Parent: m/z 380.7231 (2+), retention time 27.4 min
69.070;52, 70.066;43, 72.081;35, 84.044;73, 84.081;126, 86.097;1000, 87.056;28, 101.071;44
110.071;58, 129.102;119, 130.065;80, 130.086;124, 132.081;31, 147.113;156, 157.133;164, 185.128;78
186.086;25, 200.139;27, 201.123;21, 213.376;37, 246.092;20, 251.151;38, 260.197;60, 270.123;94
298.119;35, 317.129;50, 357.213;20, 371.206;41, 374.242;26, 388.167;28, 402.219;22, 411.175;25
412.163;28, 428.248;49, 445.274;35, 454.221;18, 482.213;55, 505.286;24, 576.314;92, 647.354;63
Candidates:
1) IAAMNLK (confidence 0.99)
Theoretical neutral mass: 759.4313 Da
Precursor mass error: +0.5 ppm
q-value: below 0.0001
Observed mass: 759.432 Da
Residues the ladder does not order: A3-M4
Peak identities: 147.113 y1, 260.197 y2, 374.242 y3, 576.314 y5, 647.354 y6, 185.128 b2, 129.102 y1-H2O, 130.086 y1-NH3, 357.213 y3-NH3, 157.133 a2, 246.092 int MN, 317.129 int AMN, 388.167 int AAMN, 84.081 imm K-NH3, 86.097 imm L/I, 87.056 imm N

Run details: Sample: Maribacter sp. MAR_2009_72. Cells pelleted, bead-beating lysis, short SDS-PAGE run, in-gel trypsin digestion, C18 desalting; EASY-nLC 1200 with self-packed C18 column, 85 min gradient, Q Exactive HF data-dependent top 15 acquisition, label-free quantification. Recorded for this sample: strain: MAR_2009_72 (DSM 29384); material: cells; medium: HaHa_100V with 0.3 g/L casamino acids; treatment: galactose; dose: 2 g/L; time: harvest at OD600 0.25. The peptides come from proteins digested with trypsin. Precursors were fragmented using HCD; instrument: Q Exactive HF.